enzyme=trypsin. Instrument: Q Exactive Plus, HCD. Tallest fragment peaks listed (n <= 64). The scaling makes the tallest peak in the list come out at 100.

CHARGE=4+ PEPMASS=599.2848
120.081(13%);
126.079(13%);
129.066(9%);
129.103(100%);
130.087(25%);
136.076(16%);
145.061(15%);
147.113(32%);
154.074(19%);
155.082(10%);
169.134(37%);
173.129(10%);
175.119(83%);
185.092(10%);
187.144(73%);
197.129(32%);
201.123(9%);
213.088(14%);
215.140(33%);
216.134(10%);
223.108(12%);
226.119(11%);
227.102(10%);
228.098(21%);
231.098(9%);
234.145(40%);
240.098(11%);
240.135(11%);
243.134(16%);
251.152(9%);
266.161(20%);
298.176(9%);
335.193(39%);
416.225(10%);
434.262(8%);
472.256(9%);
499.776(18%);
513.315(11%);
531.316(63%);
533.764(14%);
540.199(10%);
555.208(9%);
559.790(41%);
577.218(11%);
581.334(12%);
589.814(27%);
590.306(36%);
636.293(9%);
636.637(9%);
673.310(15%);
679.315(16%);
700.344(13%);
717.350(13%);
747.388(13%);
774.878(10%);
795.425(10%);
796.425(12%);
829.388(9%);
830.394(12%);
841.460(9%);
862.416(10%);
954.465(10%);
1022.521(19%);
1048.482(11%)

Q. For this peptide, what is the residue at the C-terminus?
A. K = lysine.

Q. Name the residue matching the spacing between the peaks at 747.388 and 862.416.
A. The spacing of 115.028 matches aspartate (D), whose residue mass is 115.027.

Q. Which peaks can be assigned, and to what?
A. 129.103 is y1-H2O | 130.087 is y1-NH3 | 145.061 is b2 | 147.113 is y1 | 216.134 is y2-H2O | 228.098 is b3-H2O | 234.145 is y2 | 266.161 is y5^2+ | 298.176 is PVT internal | 335.193 is y3 | 434.262 is y4 | 531.316 is y5 | 679.315 is y18^3+ | 747.388 is y7 | 774.878 is y14^2+ | 830.394 is y15-NH3^2+ | 862.416 is y8 | 1048.482 is y10

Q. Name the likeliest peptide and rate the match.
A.
- GSTIETEQKEDKGEDSEPVTSK (0.99)

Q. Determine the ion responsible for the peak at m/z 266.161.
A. That peak, m/z 266.161, is y5^2+: the last 5 residues (PVTSK), charge 2+.

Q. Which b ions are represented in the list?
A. b2.

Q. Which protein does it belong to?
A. Protein enabled homolog (ENAH, Q8N8S7), residues 462 to 483.

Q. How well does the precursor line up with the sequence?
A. The expected m/z is 599.2843, making the error +0.8 ppm.